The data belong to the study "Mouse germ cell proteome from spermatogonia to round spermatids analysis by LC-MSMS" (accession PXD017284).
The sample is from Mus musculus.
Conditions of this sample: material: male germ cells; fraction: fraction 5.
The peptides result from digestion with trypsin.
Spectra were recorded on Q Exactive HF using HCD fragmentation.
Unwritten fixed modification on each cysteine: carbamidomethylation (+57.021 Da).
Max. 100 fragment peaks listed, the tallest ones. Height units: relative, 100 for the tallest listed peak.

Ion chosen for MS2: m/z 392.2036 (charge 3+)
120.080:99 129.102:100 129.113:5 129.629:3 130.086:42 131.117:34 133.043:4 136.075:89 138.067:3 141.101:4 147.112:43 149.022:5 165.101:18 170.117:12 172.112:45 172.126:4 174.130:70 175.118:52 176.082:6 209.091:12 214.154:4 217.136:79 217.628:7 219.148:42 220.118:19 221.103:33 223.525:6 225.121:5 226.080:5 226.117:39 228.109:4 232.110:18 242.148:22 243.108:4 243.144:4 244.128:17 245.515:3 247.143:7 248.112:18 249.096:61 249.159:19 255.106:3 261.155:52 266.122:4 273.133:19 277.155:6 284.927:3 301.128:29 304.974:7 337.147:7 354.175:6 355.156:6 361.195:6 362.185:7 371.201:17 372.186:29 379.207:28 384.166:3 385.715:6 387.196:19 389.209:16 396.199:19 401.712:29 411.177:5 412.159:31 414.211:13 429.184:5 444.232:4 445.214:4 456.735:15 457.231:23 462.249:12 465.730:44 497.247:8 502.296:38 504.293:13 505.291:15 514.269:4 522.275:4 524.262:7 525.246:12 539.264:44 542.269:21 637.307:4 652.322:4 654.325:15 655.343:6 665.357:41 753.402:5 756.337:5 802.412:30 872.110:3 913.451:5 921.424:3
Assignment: MLQHYLQNK, secure
Formula: C52H83N15O14S | Monoisotopic mass: 1173.5965 Da | Mass error: -6.4 ppm | Share of listed intensity explained: 40% | Bonds covered: 7 of 8 | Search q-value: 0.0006 | Residues the ladder does not order: L2-Q3
Fragment ions: 129.102 [y1-H2O] | 130.086 [y1-NH3] | 136.075 [immonium Y] | 147.112 [y1] | 217.136 [a2] | 243.144 [y2-H2O] | 244.128 [y2-NH3] | 261.155 [y2] | 371.201 [y3-H2O] | 372.186 [y3-NH3] | 379.207 [int. LQH] | 389.209 [y3] | 401.712 [y6++] | 414.211 [int. HYL] | 429.184 [int. QHY] | 457.231 [y7-NH3++] | 502.296 [y4] | 522.275 [y8++] | 542.269 [int. LQHY] | 665.357 [y5] | 802.412 [y6] | 913.451 [y7-NH3]